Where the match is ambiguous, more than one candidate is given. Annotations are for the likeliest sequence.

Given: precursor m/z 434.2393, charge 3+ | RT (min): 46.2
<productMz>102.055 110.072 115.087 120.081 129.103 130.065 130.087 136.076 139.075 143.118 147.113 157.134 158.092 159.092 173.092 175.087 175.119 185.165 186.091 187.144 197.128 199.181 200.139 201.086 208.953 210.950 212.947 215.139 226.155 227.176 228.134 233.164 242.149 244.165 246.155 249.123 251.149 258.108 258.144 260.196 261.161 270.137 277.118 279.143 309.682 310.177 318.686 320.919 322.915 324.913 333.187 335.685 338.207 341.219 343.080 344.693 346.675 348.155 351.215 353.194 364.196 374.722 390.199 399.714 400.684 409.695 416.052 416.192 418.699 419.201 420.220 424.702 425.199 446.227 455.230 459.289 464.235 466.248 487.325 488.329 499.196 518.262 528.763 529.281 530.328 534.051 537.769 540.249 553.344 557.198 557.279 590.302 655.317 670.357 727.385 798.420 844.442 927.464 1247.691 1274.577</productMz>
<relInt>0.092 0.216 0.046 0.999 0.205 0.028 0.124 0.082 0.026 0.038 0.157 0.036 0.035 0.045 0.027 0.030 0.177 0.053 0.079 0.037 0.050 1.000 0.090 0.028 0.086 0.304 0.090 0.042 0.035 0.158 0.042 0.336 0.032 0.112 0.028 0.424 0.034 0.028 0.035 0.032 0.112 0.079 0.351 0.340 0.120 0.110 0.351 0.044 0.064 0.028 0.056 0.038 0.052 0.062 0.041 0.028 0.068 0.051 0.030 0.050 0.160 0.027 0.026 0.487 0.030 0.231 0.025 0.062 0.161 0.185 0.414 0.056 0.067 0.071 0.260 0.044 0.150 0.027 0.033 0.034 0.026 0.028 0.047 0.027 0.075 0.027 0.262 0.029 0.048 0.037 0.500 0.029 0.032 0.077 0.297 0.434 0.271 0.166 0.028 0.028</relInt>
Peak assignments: 175.119 y1+ +R, 246.155 y2+ +A, 333.187 y3+ +S, 420.220 y4+ +S, 557.279 y5+ +H, 279.143 y5++, 670.357 y6+ +L, 335.685 y6++, 727.385 y7+ +G, 364.196 y7++, 798.420 y8+ +A, 399.714 y8++, 927.464 y9+ +E, 464.235 y9++, 537.769 y10++ +F, 227.176 b2+ +LL, 158.092 y1-NH3+, 540.249 y5-NH3+, 270.137 y5-H2O++, 455.230 y9-H2O++, 528.763 y10-H2O++, 199.181 a2+, 173.092 int. EA-CO, 201.086 int. EA, 233.164 int. LF-CO, 242.149 int. AGL, 249.123 int. FE-CO, 251.149 int. LH, 258.108 int. EAG, 261.161 int. LF, 277.118 int. FE, 348.155 int. FEA, 390.199 int. LFE, 102.055 E immonium, 110.072 H immonium, 120.081 F immonium
Interpretation: LLFEAGLHSSAR
Posterior probability: 99%
Close rivals: none
Mass error: +1.9 ppm; Matched intensity: 63%; Bonds covered: 10 of 11; Protein: Protein Jumonji (Jarid2, Q62315); Protein's organism: Mus musculus; Measured neutral mass: 1299.696 Da; Stretches of unproven order: none

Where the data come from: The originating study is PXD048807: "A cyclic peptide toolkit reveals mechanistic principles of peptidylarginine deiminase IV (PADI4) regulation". The sample was taken from Mus musculus. Experimental condition: strain: E14 mouse embryonic stem cells; material: cell lysate; genotype: stable expression of human PADI4; extract: cyclic peptide pull-down. The enzyme used for digestion was trypsin. Acquisition details: instrument Q Exactive, fragmentation HCD.